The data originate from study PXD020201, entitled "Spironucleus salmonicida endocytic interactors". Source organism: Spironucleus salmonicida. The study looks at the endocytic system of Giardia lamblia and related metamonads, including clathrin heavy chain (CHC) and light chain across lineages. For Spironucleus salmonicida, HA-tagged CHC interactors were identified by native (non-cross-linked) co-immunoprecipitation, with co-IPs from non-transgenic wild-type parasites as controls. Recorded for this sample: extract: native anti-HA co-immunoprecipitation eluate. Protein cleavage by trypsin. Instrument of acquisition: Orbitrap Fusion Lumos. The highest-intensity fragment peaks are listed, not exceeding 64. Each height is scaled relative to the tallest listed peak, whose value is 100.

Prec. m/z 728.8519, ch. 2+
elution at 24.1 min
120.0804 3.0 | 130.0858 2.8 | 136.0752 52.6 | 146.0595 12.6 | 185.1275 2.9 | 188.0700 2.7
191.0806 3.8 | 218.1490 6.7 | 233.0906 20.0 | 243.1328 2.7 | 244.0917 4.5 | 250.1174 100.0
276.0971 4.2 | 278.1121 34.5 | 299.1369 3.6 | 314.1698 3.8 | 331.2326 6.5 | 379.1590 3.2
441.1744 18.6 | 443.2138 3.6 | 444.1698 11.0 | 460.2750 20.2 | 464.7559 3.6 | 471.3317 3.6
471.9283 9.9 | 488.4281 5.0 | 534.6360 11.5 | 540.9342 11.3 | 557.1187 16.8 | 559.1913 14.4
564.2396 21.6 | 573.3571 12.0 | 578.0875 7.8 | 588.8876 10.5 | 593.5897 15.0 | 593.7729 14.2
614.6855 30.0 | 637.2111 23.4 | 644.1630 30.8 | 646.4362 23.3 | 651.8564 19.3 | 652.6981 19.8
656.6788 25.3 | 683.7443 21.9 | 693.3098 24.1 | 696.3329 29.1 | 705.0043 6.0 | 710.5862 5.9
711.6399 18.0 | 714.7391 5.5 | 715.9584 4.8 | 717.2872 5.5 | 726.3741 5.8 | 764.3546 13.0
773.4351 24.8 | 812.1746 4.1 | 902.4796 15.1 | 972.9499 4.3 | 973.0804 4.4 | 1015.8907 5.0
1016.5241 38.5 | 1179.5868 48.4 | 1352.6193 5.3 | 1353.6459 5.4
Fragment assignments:
y1-NH3 130.09
imm(Y) 136.08
internal AI 185.13
y2 218.15
internal IE 243.13
internal NE 244.09
a2 250.12
b2 278.11
internal EAI 314.17
y3 331.23
b3 441.17
internal EEAI 443.21
internal NEEA 444.17
y4 460.28
y5 573.36
y7 773.44
y8 902.48
y9 1016.52
y10 1179.59
Top hit: NYYNEEAIEIAK
Match probability: 99%
PTMs: none; Theoretical neutral mass: 1455.6882 Da; Mass error: +0.7 ppm; Bond coverage: 8 of 11; Residues the ladder does not order: N1-Y2, E6-A7, A11-K12